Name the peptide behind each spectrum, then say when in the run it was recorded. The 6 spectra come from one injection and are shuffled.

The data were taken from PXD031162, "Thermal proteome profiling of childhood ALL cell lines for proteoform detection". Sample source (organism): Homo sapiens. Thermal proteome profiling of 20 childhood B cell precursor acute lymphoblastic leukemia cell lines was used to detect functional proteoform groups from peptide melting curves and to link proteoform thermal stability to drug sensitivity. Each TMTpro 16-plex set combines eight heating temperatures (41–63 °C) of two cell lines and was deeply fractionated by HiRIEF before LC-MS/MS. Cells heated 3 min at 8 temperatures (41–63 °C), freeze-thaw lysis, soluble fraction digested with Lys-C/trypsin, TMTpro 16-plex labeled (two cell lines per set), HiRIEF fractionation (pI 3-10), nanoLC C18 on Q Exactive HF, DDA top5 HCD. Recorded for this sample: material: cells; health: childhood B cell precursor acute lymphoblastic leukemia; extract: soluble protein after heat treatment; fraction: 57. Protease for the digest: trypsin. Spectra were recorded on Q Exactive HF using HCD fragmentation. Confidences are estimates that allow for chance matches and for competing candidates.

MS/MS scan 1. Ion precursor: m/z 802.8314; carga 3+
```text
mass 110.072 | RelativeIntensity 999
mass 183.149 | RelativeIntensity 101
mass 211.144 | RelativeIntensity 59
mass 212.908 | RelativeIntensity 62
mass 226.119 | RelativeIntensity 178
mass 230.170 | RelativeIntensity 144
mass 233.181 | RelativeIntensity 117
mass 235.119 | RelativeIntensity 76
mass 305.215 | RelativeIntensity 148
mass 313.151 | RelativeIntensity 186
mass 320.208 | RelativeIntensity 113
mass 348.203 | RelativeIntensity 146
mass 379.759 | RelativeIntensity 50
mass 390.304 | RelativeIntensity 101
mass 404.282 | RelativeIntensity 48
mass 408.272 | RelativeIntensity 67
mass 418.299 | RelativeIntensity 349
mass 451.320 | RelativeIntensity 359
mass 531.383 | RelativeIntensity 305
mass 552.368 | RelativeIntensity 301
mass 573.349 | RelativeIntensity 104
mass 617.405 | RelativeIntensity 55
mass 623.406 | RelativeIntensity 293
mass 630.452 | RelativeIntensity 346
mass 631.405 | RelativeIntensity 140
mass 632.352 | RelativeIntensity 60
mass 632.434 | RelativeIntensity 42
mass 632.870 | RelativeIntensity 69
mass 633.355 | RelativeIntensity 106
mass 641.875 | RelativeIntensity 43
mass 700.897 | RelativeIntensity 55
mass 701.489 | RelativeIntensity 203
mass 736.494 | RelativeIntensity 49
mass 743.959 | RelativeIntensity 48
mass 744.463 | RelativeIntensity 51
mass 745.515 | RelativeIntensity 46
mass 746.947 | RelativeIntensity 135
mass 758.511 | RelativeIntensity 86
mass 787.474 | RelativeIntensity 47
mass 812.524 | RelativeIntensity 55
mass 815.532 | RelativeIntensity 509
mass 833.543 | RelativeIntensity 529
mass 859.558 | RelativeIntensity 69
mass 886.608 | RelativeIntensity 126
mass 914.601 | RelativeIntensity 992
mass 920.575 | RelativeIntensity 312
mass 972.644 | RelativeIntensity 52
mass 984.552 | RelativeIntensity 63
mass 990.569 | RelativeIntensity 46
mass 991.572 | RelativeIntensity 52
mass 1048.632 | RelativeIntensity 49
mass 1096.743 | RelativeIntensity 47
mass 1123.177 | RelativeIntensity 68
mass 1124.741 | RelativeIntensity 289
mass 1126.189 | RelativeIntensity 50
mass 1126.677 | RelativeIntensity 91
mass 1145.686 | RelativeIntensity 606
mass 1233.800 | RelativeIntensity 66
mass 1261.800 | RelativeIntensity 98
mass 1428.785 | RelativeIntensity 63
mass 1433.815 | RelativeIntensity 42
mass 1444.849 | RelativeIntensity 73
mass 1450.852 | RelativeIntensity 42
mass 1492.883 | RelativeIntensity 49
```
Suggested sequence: (+304.21)-LLVAGGVPLHPQSPLATK(+304.21)
Match confidence: near certain
Alternative assignments: n/a
Interpreted peaks: 110.072: imm H, 914.601: b7, 1145.686: y8, 833.543: y5, 815.532: b6, 451.320: y1, 418.299: b1, 630.452: b3, 920.575: y6, 531.383: b2, 552.368: y2, 623.406: y3, 1124.741: b9, 701.489: b4, 313.151: int(PQS), 226.119: int(PQ), 305.215: whole tag, 348.203: int(PLH), 631.405: b10^2, 746.947: y11^2, 886.608: a7, 573.349: y8^2, 183.149: int(PL-28), 390.304: a1, 1261.800: b10, 758.511: b5, 235.119: int(HP), 632.870: y9-18^2, 408.272: y5-18^2, 1233.800: a10, 211.144: int(PL), 744.463: b12^2+i, 1048.632: y7, 736.494: y4, 1492.883: y11, 743.959: b12^2, 1096.743: a9, 787.474: b13^2, 641.875: y9^2
Recorded at 46.3 min

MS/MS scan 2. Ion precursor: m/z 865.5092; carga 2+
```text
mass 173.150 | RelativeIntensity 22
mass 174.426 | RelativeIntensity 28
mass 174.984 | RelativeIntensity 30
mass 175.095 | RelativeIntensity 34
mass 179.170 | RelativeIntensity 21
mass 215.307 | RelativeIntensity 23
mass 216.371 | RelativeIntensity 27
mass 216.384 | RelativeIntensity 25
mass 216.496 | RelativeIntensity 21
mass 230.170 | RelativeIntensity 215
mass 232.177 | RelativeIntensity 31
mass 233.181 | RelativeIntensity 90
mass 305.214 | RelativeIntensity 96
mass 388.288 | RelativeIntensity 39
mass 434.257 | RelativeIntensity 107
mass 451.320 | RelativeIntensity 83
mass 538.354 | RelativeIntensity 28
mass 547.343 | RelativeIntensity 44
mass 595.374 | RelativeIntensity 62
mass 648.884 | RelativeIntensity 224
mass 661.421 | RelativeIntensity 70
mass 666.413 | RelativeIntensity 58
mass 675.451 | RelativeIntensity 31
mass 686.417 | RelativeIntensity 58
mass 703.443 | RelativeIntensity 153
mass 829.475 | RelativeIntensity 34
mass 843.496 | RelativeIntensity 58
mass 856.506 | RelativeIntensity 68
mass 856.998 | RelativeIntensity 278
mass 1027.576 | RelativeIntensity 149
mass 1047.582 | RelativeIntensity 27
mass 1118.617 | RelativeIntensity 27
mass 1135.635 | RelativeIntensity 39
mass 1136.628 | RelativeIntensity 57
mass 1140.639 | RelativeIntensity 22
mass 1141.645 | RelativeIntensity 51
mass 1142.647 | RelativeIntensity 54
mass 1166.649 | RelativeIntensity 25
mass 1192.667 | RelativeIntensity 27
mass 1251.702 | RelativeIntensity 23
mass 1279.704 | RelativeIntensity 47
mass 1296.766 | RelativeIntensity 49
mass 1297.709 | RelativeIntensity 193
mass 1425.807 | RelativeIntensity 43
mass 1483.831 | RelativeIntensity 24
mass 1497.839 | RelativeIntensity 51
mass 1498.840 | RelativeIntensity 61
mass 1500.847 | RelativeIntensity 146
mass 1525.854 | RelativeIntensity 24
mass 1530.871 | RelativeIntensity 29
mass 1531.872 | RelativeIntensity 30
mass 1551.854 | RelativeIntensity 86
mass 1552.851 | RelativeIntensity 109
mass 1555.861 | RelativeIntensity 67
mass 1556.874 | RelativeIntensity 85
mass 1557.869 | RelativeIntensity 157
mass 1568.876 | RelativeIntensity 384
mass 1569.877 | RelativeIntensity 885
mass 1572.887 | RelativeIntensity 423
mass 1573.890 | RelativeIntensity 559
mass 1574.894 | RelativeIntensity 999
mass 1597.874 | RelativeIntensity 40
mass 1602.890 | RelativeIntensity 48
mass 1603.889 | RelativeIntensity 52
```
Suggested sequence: (+304.21)-EIRPTYAGSK(+304.21)
Match confidence: near certain
Alternative assignments: n/a
Interpreted peaks: 856.998: precursor-17^2, 648.884: y9^2, 703.443: b3, 1027.576: y7, 434.257: b1, 305.214: whole tag, 451.320: y1, 856.506: precursor-18^2, 595.374: y3, 666.413: y4, 686.417: b3-17, 1296.766: y9, 1279.704: b9, 547.343: b2, 1135.635: b7, 829.475: y5, 675.451: a3, 538.354: y2, 1192.667: b8, 1118.617: b7-17, 1047.582: b6-17, 1166.649: y8-17, 1251.702: a9
Recorded at 25.7 min

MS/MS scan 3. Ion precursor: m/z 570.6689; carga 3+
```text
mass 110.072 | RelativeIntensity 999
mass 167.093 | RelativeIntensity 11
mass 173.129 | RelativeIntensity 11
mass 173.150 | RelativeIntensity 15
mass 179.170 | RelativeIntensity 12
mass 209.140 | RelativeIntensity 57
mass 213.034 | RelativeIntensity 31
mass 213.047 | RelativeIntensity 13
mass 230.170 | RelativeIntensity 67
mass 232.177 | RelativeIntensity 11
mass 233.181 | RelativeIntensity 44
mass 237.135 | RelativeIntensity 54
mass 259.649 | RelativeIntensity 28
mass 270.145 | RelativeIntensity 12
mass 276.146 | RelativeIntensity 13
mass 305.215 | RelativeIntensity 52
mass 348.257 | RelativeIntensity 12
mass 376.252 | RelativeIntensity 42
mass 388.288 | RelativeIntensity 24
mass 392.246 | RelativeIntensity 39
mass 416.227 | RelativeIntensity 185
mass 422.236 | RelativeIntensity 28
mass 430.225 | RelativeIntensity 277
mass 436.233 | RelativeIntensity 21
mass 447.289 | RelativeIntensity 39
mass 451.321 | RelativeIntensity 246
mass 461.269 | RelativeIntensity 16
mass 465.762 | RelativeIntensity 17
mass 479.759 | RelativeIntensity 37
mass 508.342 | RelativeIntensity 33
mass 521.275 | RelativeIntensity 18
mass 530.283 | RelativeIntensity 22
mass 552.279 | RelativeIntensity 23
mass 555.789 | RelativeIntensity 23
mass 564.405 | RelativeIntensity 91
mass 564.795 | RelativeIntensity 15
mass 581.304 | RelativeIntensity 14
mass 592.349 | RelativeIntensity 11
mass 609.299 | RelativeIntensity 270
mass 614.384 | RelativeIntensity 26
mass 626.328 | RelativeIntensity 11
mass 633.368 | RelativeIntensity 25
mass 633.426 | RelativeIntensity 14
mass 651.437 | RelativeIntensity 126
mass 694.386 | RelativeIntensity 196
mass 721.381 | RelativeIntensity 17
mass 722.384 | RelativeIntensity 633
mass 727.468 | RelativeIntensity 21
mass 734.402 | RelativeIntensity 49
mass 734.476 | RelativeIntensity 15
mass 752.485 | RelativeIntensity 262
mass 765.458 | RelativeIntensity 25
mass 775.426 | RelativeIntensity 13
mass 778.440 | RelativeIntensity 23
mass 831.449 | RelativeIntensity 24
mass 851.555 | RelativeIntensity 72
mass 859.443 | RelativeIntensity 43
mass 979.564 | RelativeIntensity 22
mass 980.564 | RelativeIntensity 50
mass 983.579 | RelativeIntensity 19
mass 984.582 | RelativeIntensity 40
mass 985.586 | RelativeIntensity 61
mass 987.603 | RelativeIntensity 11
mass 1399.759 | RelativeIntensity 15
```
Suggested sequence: (+304.21)-SC(+57.02)GLHVTSIK(+304.21)
Match confidence: near certain
Alternative assignments: n/a
Interpreted peaks: 110.072: imm H, 722.384: b4, 430.225: b5^2, 609.299: b3, 752.485: y4, 451.321: y1, 694.386: a4, 651.437: y3, 564.405: y2, 851.555: y5, 209.140: int(HV-28), 237.135: int(HV), 305.215: whole tag, 859.443: b5, 392.246: b1, 479.759: b6^2, 831.449: a5, 552.279: b2, 530.283: b7^2, 521.275: b7-18^2, 564.795: b8-18^2, 734.476: y4-18, 581.304: a3, 633.426: y3-18
Recorded at 29.8 min

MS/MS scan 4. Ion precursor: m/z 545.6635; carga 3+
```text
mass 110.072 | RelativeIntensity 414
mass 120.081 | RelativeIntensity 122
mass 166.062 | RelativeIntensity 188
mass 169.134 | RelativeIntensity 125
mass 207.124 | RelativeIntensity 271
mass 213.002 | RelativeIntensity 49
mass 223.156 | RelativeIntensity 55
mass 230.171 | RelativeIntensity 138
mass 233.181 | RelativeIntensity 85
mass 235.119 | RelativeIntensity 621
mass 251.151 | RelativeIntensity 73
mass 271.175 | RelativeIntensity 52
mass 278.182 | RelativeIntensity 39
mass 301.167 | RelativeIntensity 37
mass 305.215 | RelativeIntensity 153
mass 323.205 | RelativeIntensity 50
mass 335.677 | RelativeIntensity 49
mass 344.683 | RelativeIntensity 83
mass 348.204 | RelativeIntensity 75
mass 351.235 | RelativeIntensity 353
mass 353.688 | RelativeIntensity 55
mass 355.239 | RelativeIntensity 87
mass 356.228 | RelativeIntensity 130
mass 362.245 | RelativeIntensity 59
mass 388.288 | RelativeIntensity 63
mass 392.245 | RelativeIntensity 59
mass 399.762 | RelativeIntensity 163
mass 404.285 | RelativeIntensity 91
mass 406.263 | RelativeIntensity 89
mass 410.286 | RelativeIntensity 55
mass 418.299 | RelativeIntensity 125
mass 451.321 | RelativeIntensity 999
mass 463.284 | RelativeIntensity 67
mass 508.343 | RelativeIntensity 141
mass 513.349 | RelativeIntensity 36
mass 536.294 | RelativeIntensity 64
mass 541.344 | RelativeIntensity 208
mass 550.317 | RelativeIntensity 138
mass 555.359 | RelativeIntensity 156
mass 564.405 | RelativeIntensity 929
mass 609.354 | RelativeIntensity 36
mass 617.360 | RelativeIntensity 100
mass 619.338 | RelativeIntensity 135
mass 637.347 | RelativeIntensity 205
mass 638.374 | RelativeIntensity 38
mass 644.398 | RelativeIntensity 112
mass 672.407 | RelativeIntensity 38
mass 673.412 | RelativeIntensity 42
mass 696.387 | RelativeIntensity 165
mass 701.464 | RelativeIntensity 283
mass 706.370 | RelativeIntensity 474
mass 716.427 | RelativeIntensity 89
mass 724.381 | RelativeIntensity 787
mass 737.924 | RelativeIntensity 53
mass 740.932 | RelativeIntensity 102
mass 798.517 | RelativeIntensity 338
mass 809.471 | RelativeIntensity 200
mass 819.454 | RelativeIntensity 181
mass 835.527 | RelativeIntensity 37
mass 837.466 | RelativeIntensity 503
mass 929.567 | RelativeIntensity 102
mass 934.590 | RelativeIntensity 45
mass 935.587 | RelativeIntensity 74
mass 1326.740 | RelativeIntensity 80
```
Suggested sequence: (+304.21)-TGSSSLPHLK(+304.21)
Match confidence: near certain
Alternative assignments: n/a
Interpreted peaks: 451.321: y1, 564.405: y2, 724.381: b5, 235.119: int(PH), 837.466: b6, 706.370: b5-18, 110.072: imm H, 351.235: y3^2, 798.517: y4, 701.464: y3, 207.124: int(PH-28), 637.347: b4, 809.471: a6, 819.454: b6-18, 696.387: a5, 399.762: y4^2, 305.215: whole tag, 550.317: b3, 619.338: b4-18, 406.263: b1, 348.204: int(LPH), 251.151: int(HL), 463.284: b2, 536.294: b8^2, 223.156: int(HL-28), 609.354: a4
Recorded at 29.9 min

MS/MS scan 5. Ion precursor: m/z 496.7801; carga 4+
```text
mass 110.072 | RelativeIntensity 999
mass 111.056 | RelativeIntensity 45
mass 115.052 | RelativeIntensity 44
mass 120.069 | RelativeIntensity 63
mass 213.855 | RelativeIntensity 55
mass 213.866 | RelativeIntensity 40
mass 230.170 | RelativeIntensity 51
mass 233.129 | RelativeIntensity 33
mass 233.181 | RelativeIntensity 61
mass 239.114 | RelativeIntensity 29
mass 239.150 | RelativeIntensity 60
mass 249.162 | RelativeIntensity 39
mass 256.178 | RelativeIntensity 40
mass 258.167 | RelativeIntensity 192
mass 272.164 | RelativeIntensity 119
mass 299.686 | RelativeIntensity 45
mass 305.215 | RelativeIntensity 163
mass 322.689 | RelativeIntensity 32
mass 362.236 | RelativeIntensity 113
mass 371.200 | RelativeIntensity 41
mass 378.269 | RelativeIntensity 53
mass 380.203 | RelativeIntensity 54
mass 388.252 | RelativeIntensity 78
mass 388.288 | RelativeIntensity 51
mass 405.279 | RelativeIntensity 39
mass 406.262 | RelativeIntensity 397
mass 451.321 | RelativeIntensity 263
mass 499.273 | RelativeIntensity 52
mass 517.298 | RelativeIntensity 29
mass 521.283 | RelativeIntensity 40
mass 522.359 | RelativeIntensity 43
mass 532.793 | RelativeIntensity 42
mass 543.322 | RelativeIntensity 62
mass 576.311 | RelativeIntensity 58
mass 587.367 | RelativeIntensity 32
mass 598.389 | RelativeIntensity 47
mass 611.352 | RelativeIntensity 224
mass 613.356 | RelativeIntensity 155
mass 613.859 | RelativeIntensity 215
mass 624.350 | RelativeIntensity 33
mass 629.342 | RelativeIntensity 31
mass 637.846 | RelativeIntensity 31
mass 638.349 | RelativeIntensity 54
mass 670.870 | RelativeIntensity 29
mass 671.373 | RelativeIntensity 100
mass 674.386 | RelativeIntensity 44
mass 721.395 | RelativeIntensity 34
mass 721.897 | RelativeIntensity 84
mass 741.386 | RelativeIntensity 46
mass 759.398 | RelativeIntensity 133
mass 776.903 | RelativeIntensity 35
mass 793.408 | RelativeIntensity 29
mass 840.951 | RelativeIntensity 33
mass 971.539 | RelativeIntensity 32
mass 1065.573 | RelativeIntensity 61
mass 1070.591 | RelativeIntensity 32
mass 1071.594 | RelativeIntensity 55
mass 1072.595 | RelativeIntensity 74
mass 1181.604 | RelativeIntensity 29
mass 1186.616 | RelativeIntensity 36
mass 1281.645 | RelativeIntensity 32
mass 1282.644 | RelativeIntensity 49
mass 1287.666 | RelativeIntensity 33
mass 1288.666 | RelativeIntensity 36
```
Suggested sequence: (+304.21)-THTDVRPYVC(+57.02)K(+304.21)
Match confidence: near certain
Alternative assignments: n/a
Interpreted peaks: 110.072: imm H, 406.262: b1, 451.321: y1, 611.352: y2, 613.859: y7^2+i, 305.215: whole tag, 613.356: y7^2, 759.398: b4, 272.164: b2^2, 543.322: b2, 380.203: b4^2, 378.269: a1, 499.273: b6-17^2, 741.386: b4-18, 371.200: b4-18^2, 256.178: int(VR), 721.395: y9^2, 322.689: b3^2, 637.846: b8^2, 239.114: int(HT), 670.870: y8^2
Recorded at 24.8 min

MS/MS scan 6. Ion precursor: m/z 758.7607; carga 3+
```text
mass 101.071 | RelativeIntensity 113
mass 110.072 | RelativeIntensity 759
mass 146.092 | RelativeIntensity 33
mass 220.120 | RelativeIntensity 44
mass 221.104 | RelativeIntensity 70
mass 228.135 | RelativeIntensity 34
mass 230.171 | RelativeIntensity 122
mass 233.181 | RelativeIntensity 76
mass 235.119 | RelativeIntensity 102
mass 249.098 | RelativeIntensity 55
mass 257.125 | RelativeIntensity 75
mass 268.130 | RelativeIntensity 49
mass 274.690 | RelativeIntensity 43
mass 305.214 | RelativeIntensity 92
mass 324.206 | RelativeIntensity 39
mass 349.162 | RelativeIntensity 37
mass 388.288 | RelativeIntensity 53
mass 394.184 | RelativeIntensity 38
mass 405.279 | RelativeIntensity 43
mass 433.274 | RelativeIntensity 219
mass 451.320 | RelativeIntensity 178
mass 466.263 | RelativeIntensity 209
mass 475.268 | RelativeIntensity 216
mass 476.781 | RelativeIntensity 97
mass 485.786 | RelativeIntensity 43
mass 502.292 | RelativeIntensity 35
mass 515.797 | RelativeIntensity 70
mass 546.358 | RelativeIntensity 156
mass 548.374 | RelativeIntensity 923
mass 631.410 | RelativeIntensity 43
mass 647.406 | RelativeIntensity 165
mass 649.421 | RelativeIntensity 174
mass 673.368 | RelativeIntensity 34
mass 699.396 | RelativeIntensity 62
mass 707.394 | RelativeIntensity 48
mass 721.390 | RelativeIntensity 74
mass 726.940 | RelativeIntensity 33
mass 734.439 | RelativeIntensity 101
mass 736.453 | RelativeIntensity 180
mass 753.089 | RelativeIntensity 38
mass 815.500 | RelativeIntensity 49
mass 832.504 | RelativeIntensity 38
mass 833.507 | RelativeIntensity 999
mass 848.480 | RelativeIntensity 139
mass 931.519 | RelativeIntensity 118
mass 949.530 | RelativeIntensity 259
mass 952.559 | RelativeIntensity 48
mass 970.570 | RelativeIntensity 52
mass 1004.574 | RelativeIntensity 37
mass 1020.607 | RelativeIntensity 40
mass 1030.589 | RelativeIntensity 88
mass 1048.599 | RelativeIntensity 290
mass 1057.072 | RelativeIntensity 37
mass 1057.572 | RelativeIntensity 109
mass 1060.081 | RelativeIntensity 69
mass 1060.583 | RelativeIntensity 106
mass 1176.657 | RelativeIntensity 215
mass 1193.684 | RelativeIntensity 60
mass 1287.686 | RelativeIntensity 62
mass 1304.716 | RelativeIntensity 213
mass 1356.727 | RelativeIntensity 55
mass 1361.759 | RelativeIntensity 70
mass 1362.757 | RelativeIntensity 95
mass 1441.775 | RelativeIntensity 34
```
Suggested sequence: (+304.21)-QLTSNTVQQHPSTPK(+304.21)
Match confidence: near certain
Alternative assignments: n/a
Interpreted peaks: 833.507: y5, 548.374: y2, 110.072: imm H, 1048.599: b7, 949.530: b6, 433.274: b1, 1176.657: b8, 1304.716: b9, 736.453: y4, 451.320: y1, 649.421: y3, 647.406: b3, 546.358: b2, 848.480: b5, 931.519: b6-18, 101.071: imm Q, 235.119: int(HP), 734.439: b4, 476.781: y6-18^2, 305.214: whole tag, 1030.589: b7-18, 257.125: int(QQ), 721.390: b10^2, 1287.686: b9-17, 970.570: y6, 815.500: y5-18, 952.559: y6-18, 485.786: y6^2, 405.279: a1, 631.410: y3-18, 274.690: y2^2, 1020.607: a7, 753.089: precursor-17^3, 394.184: int(QQH), 228.135: int(VQ), 1441.775: b10
Recorded at 25.1 min